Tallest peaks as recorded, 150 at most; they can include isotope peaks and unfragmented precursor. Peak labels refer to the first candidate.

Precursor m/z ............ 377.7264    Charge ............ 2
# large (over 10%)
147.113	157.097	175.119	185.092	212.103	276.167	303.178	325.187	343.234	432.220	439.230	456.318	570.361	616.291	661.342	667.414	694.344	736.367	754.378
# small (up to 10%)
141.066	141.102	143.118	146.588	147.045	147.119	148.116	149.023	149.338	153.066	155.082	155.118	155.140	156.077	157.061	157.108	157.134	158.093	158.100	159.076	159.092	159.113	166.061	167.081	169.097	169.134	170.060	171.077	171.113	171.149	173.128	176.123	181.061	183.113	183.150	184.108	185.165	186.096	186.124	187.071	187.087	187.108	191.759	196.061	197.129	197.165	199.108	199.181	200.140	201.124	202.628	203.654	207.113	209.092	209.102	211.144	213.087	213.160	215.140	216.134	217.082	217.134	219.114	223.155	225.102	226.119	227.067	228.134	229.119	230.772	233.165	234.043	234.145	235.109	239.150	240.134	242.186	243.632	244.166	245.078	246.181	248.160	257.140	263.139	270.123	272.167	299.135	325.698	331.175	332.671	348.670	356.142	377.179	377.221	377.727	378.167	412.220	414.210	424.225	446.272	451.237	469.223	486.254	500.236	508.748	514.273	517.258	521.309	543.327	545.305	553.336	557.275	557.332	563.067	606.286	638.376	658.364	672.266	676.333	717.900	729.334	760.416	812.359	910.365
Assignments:
147.113  y1 +K
246.181  y2 +V
343.234  y3 +P
456.318  y4 +L
570.361  y5 +N
667.414  y6 +P
185.092  b2 +SP
299.135  b3 +N
412.220  b4 +L
553.336  y5-NH3
325.698  y6-NH3^2
167.081  b2-H2O
157.097  a2
377.727  prec^2
169.134  PV-CO internal
183.150  LP-CO internal
184.108  PN-CO internal
197.129  PV internal
200.140  NL-CO internal
211.144  LP internal
212.103  PN internal
228.134  NL internal
325.187  PNL internal
521.309  PNLPV internal
148.116  y1+i
186.096  b2+i
Top hit: SPNLPVK
Estimated confidence: 0.99
Modifications: none
Calculated mass: 753.4385 Da
Matched intensity: 47%
Bond coverage: 6 of 6
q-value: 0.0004
Observed mass: 753.438 Da
Order taken from the database: none

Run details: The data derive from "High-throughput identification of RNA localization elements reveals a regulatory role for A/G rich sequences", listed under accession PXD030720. Sample from Mus musculus. The study identifies RNA sequence elements in mouse 3′ UTRs that direct transcripts to neurites, using a massively parallel reporter assay in neuronal cell lines. Proteins binding the identified localization elements were found by pull-down with desthiobiotinylated RNA probes from lysates of differentiated CAD or N2a cells, followed by LC-MS/MS. Conditions of this sample: material: RNA pull-down eluate from differentiated neuronal cell lysate; extract: desthiobiotinylated RNA affinity purification. Digestion of the proteins employed trypsin. These spectra were measured on Q Exactive HF. Fragments with a clear isotope pattern were recalculated as singly charged ions.